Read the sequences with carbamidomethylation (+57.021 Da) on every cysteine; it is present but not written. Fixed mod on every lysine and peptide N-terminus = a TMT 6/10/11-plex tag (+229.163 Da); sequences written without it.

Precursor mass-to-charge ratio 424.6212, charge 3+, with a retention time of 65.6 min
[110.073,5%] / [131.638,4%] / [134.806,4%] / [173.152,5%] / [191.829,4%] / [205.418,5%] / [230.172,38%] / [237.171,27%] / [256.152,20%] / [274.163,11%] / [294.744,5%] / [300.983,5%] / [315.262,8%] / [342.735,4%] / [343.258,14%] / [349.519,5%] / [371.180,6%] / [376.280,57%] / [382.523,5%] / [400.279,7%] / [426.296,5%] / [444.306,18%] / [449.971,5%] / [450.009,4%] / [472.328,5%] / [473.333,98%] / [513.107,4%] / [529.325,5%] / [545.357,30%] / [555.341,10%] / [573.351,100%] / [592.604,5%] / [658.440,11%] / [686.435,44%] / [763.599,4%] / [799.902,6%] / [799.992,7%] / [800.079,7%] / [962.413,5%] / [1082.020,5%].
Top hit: LTEIIPK, 0.99
Error: +11.9 ppm | Intensity explained: 74% | Bonds covered: 6 of 6 | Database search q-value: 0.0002 | Source protein: Integrin beta-2 (Itgb2, P11835) | Protein positions: 334-340 | Residues the ladder does not order: none
Peak assignments: whole tag 230.172; y(2)(2+) 237.171; a(1) 315.262; b(1) 343.258; y(1) 376.280; b(2)-H2O 426.296; b(2) 444.306; y(2) 473.333; a(3) 545.357; b(3)-H2O 555.341; b(3) 573.351; a(4) 658.440; b(4) 686.435

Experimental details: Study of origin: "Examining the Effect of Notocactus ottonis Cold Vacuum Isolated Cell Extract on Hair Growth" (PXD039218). Conditions of this sample: organism: Mus musculus; material: skin; treatment: vehicle (propylene glycol, ethanol, water); time: 1 week; fraction: 4. The digestion used trypsin. The instrument in this experiment was Q Exactive; ions were fragmented by HCD.